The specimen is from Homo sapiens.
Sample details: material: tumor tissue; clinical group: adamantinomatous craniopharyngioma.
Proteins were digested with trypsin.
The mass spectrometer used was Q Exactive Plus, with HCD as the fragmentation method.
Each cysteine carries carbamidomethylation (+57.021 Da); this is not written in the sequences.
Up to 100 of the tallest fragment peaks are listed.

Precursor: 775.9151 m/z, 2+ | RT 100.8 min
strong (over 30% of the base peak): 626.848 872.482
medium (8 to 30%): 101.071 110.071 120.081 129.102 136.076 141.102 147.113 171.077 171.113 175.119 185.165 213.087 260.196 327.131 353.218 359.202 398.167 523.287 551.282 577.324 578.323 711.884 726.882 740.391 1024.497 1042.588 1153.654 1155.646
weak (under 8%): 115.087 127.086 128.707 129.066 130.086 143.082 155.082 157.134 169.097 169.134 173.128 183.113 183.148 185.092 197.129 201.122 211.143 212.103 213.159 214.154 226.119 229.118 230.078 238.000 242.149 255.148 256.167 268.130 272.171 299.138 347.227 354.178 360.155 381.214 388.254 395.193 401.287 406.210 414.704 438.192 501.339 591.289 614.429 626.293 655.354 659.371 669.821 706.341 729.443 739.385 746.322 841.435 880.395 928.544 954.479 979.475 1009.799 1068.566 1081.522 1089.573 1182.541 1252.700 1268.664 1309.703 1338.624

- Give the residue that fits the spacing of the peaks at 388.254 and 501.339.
  With a residue mass of 113.084, leucine or isoleucine (L/I) matches the gap of 113.085.

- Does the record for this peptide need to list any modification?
  No, none.

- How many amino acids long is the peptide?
  The peptide is 15 residues long.

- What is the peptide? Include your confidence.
  APNDPQQADILGALK
Confidence: 99%

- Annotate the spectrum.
  imm(Q) = 101.07; y_1-H2O = 129.10; y_1-NH3 = 130.09; a_2 = 141.10; y_1 = 147.11; b_2 = 169.10; a_3 = 255.15; y_2 = 260.20; y_4 = 388.25; b_4 = 398.17; y_5 = 501.34; y_11++ = 577.32; y_6 = 614.43; y_7 = 729.44; y_14++ = 740.39; y_9 = 928.54; y_11 = 1153.65; y_12 = 1268.66

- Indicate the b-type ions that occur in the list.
  b2 and b4.